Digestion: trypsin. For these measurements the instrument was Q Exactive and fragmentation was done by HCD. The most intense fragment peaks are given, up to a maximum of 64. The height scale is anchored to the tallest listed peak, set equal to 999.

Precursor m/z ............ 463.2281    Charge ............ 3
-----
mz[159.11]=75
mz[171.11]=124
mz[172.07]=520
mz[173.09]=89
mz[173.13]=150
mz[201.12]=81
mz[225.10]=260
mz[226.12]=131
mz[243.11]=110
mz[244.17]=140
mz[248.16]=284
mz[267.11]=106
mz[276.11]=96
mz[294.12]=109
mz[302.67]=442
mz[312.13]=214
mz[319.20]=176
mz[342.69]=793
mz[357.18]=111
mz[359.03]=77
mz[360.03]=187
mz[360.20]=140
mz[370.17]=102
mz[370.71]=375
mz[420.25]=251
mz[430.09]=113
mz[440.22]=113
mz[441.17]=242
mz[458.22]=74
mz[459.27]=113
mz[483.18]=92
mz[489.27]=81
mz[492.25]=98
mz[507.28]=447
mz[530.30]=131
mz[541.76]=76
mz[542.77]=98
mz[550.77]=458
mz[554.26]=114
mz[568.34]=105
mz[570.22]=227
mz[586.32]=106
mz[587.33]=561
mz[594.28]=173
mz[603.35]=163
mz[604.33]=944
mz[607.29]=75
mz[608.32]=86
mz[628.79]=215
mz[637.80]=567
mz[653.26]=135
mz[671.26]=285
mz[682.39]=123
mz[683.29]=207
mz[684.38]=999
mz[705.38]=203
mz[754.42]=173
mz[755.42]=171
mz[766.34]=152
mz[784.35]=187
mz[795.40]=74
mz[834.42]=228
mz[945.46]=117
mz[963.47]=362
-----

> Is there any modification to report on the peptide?
Modifications to report: none.

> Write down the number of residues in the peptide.
The peptide has 13 residues.

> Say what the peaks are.
m/z 248.16: y2
m/z 319.20: y3
m/z 420.25: y4
m/z 507.28: y5
m/z 604.33: y6
m/z 302.67: y6 2+
m/z 705.38: y7
m/z 834.42: y8
m/z 963.47: y9
m/z 550.77: y10 2+
m/z 594.28: y11 2+
m/z 637.80: y12 2+
m/z 201.12: b2
m/z 554.26: b5
m/z 784.35: b7
m/z 489.27: y5-H2O
m/z 586.32: y6-H2O
m/z 945.46: y9-H2O
m/z 541.76: y10-H2O 2+
m/z 628.79: y12-H2O 2+
m/z 766.34: b7-H2O
m/z 173.13: a2
m/z 173.09: int TA
m/z 225.10: int SH
m/z 267.11: int HE
m/z 294.12: int SSH-H2O
m/z 312.13: int SSH
m/z 357.18: int PSTA
m/z 441.17: int SSHE
m/z 458.22: int PSTAT
m/z 483.18: int SHEE

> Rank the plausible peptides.
LSSHEETPSTATK
ID confidence: 0.99

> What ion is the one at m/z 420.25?
Ion y4 is the peak at m/z 420.25: the last 4 residues (TATK), charge 1+.

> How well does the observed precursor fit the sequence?
The error is -0.2 ppm, given a calculated m/z of 463.2282.

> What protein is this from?
non-specific serine/threonine protein kinase (LOC104221844, A0A1U7VTR6, Nicotiana sylvestris), residues 36 to 48.